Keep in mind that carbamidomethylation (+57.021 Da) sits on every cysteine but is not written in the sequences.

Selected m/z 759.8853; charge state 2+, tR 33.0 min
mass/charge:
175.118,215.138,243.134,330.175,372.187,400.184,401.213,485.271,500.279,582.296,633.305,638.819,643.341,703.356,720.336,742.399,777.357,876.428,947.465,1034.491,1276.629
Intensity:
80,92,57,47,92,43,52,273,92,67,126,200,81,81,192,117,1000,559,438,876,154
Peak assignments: 175.118 y1, 215.138 a2, 243.134 b2, 330.175 internal-K(gg)S, 372.187 internal-EK(gg), 401.213 internal-K(gg)SA, 485.271 b3, 500.279 internal-K(gg)SAV, 633.305 y5, 638.819 y11(2+), 643.341 b5, 720.336 y6, 742.399 b6, 777.357 y7, 876.428 y8, 947.465 y9, 1034.491 y10, 1276.629 y11
Proposed peptides:
#1 IEK(gg)SAVGSGSWQR (prob. 0.99)
Modified residues: a diglycine remnant of ubiquitin on K3
Share of listed intensity explained: 96%
Bonds covered: 8 of 12
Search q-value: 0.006
Source protein: Myomesin 2 (Myom2, Q14BI5)
Species: Mus musculus
Observed mass: 1517.756 Da
Peptide ends: one end was not made by the enzyme

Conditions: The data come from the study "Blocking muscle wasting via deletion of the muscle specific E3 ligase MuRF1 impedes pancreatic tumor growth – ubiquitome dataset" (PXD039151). The biological material was derived from Mus musculus. Tibialis anterior muscles pooled per group (3-6 mice), proteins extracted and trypsin digested, diGly (K-ε-GG) peptides enriched with the PTMScan Ubiquitin Remnant Motif kit, LC-MS/MS on Orbitrap Fusion Lumos. Sample conditions: material: tibialis anterior muscle (pooled); extract: diGly (K-ε-GG) ubiquitin remnant peptide enrichment. Cleavage enzyme: trypsin. Recorded with HCD fragmentation (instrument: Orbitrap Fusion Lumos).